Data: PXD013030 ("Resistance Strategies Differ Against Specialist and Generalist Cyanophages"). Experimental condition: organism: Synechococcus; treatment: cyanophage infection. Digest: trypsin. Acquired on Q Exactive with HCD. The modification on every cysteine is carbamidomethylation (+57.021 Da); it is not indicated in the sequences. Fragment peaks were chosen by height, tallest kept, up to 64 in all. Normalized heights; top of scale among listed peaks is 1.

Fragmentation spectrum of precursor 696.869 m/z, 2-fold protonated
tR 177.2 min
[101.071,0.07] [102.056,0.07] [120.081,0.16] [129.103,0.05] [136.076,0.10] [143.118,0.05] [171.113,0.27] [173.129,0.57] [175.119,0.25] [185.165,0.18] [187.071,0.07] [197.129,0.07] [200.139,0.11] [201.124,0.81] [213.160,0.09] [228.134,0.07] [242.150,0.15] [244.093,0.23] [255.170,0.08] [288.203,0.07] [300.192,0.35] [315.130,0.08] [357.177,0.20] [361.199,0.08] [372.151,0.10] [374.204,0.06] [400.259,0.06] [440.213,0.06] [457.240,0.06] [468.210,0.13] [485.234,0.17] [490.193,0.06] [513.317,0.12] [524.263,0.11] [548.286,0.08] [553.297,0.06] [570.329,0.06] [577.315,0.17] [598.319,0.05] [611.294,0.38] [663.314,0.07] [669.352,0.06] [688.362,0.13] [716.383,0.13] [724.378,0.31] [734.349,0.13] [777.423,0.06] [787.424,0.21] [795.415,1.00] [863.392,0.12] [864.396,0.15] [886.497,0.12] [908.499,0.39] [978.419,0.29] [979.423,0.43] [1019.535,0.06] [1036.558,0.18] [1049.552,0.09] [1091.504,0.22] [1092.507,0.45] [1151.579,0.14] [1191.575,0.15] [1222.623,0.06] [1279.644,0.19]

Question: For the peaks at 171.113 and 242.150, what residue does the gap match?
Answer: Gap: 71.037 | Match: alanine (A) | Residue mass: 71.037

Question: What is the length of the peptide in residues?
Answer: Its length is 12 residues.

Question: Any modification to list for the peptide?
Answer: No.

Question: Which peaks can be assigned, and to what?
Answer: 101.071 (Q immonium), 136.076 (Y immonium), 143.118 (a(2)+), 171.113 (b(2)+), 175.119 (y(1)+), 187.071 (internal AD), 242.150 (b(3)+), 244.093 (internal DQ), 315.130 (internal ADQ), 357.177 (b(4)+), 361.199 (y(2)+), 372.151 (internal GADQ), 457.240 (a(5)+), 468.210 (b(5)-NH3+), 485.234 (b(5)+), 524.263 (y(3)+), 570.329 (a(6)+), 598.319 (b(6)+), 611.294 (y(4)+), 669.352 (b(7)+), 724.378 (y(5)+), 795.415 (y(6)+), 908.499 (y(7)+), 1019.535 (y(8)-NH3+), 1036.558 (y(8)+), 1151.579 (y(9)+), 1222.623 (y(10)+), 1279.644 (y(11)+)

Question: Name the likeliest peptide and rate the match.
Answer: IGADQIALSYWR
Probability: 0.99
Runners-up: nothing close
Further peaks fit a co-eluting peptide: SLVLDEADEMLR, charge 2, m/z 695.85; its peaks: 201.124 (b(2)+), 288.203 (y(2)+), 300.192 (b(3)+), 548.286 (y(4)+), 663.314 (y(5)+), 734.349 (y(6)+), 863.392 (y(7)+), 978.419 (y(8)+), 1091.504 (y(9)+)